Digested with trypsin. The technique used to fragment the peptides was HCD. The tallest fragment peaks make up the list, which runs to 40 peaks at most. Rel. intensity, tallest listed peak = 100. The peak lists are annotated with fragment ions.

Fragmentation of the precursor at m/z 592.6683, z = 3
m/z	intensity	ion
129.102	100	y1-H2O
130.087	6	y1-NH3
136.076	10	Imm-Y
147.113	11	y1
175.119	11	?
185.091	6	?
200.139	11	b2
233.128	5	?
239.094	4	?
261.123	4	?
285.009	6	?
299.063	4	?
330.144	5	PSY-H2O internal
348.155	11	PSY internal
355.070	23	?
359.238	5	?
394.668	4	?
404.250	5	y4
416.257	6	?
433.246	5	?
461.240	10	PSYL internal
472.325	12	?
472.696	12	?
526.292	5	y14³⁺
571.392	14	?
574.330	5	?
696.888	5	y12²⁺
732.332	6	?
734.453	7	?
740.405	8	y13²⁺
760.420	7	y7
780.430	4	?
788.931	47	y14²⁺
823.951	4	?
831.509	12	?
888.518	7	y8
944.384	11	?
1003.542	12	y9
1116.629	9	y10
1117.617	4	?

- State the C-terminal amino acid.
  It is lysine (K).

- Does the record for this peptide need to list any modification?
  No, none.

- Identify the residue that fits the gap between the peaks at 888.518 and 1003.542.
  A gap of 115.024 fits aspartate (D), residue mass 115.027.

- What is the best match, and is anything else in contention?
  {"AKPSYLIDKNLESAVK": 0.99}